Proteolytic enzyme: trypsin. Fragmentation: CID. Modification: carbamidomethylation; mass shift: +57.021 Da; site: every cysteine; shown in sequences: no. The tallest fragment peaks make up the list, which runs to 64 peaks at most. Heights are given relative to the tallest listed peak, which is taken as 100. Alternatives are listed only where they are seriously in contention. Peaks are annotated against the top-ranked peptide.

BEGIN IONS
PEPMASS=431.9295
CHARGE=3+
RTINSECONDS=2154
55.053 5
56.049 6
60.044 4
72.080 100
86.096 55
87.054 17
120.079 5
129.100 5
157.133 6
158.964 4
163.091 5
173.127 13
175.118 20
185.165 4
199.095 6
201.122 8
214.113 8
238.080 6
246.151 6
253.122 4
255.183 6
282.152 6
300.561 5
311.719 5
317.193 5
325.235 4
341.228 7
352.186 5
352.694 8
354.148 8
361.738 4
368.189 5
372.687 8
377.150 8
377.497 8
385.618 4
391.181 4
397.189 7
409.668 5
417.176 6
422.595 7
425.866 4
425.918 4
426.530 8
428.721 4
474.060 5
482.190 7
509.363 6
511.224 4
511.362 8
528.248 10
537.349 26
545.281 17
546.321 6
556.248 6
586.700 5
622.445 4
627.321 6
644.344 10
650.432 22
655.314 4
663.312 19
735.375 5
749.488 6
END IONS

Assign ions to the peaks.
72.080	V immonium
86.096	L/I immonium
87.054	N immonium
157.133	a2
175.118	y1
246.151	y2
317.193	y3
341.228	b3
528.248	y5-NH3
537.349	b5
545.281	y5
627.321	y6-NH3
644.344	y6
650.432	b6

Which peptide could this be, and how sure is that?
AIRPVIVNNAAR
Match confidence: almost certain, 99%

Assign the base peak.
Ion: V immonium. m/z: 72.080. Corresponds to the immonium ion of valine.

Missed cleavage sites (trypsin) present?
No.

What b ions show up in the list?
b3, b5 and b6.